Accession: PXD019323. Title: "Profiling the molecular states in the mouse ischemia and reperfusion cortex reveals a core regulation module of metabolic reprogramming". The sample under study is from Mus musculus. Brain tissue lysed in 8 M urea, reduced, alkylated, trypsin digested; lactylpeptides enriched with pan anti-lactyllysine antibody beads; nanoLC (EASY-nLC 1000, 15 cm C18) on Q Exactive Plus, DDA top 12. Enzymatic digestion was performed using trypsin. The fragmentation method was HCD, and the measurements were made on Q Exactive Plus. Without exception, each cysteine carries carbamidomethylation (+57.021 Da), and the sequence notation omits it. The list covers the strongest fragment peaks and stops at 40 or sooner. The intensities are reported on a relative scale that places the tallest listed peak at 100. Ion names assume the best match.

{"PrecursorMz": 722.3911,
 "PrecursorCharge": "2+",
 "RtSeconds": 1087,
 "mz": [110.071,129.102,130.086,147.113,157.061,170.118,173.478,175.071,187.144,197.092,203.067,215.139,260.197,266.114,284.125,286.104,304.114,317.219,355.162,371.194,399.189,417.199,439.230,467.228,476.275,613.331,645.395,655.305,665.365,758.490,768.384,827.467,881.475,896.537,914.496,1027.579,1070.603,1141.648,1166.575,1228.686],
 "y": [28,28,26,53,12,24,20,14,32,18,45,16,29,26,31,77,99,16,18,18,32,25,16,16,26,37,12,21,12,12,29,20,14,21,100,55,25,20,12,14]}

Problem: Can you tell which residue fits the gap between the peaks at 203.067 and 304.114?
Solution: The spacing comes out at 101.047. That corresponds to threonine (T), residue mass 101.048.

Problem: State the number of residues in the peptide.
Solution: The peptide is 12 residues long.

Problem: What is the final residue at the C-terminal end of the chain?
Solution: It is lysine (K).

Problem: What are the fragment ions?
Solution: y1+ (147.113), y2+ (260.197), y4+ (476.275), y5+ (613.331), y6+ (827.467), y7+ (914.496), y8+ (1027.579), b2+ (203.067), b3+ (304.114), b4+ (417.199), y1-H2O+ (129.102), y1-NH3+ (130.086), b3-H2O+ (286.104), b4-H2O+ (399.189), b10-H2O+ (1166.575), a2+ (175.071), internal TL-CO (187.144), internal TL (215.139), internal SK[+86.0368]H (439.230), internal HSEL (467.228), immonium H (110.071)

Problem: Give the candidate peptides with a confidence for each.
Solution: SDTLISK[+86.0368]HSELK
Chance of being right: 90%

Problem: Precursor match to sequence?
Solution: Theoretical m/z = 722.3881, thus error = +4.1 ppm.